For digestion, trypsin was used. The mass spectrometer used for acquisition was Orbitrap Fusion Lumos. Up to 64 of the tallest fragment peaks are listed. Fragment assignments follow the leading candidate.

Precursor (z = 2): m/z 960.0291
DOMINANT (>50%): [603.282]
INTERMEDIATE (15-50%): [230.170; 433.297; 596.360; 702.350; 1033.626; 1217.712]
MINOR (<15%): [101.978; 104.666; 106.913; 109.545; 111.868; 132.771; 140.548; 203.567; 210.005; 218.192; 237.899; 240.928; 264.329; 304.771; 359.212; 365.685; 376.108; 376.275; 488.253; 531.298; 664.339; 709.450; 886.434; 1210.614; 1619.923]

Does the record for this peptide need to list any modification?
Yes, as follows: a TMT 6/10/11-plex tag on the N-terminus and a TMT 6/10/11-plex tag on K13.

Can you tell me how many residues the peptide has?
The peptide has 13 residues.

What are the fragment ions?
376.275 is y1, 433.297 is y2, 596.360 is y3, 709.450 is y4, 1033.626 is y7, 1217.712 is y9, 359.212 is b1, 488.253 is b2, 603.282 is b3, 702.350 is b4, 886.434 is b6, 1210.614 is b9, 230.170 is intact tag

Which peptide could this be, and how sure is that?
[+229.1629]-EEDVPSPLNLYGK[+229.1629]
ID confidence: 0.99